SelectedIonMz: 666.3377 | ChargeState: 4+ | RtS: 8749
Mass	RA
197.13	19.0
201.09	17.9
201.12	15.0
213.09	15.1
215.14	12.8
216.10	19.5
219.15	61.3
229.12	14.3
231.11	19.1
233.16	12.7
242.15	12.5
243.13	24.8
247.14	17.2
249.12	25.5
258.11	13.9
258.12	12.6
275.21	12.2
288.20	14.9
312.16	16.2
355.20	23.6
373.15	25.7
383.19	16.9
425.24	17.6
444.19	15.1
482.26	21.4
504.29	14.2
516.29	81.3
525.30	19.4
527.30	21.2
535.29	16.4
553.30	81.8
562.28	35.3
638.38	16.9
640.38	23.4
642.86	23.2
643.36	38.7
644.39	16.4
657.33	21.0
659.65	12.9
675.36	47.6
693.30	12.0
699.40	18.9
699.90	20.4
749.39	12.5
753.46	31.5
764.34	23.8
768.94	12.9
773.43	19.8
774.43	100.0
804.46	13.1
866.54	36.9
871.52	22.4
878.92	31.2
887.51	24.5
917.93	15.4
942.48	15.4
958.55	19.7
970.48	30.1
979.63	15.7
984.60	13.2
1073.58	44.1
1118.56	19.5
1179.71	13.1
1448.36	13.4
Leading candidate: FVTNSETM[+15.9949]EAELDEALILIHDKK, very high
Modified residues: oxidation on M8; Error: +0.4 ppm; Cleavages seen: 11 of 22; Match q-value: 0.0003; Observed mass: 2661.322 Da; Termini: one end was not made by the enzyme; Stretches of unproven order: F1-V2, T3-T7, M8-E9, E11-D13, E14-A15, H20-D21
Peaks accounted for:
y2 275.21
y4 527.30
y5 640.38
y6 753.46
y7 866.54
y8 979.63
y10 1179.71
y13^2 768.94
y14^2 804.46
y16^2 942.48
b2 247.14
a2 219.15

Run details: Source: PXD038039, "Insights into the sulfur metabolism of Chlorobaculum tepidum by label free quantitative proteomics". Organism of origin: Chlorobaculum tepidum TLS. Recorded for this sample: material: whole cell lysate; time: 20 hours post incubation. The protease here was trypsin. Which fragmentation method? HCD.